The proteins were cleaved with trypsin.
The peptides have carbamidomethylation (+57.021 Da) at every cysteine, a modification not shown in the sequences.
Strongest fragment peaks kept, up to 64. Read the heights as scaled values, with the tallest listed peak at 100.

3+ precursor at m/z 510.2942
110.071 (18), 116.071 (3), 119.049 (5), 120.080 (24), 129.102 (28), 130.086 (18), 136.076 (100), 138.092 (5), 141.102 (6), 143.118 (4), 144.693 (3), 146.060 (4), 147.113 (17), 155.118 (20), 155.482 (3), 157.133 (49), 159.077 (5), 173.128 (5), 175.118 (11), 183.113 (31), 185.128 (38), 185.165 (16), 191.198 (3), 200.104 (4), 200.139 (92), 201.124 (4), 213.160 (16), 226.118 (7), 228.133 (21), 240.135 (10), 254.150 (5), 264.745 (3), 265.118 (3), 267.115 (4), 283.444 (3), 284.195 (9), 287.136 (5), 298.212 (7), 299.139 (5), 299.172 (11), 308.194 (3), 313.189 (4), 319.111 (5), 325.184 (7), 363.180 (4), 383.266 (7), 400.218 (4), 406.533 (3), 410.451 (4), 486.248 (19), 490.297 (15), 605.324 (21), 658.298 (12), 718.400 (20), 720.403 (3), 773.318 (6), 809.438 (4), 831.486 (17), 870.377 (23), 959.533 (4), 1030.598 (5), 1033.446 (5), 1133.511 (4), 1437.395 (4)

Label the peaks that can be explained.
| m/z | ion |
|---|---|
| 147.11 | y1 |
| 490.30 | y4 |
| 605.32 | y5 |
| 718.40 | y6 |
| 831.49 | y7 |
| 1030.60 | y9 |
| 228.13 | b2 |
| 299.17 | b3 |
| 129.10 | y1-H2O |
| 130.09 | y1-NH3 |
| 200.14 | a2 |
| 287.14 | int. SAQ |
| 298.21 | int. LAL |
| 400.22 | int. LSAQ |

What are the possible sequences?
NLALSAQLLDTNKK
How sure: near certain, 99%
Not ruled out: n/a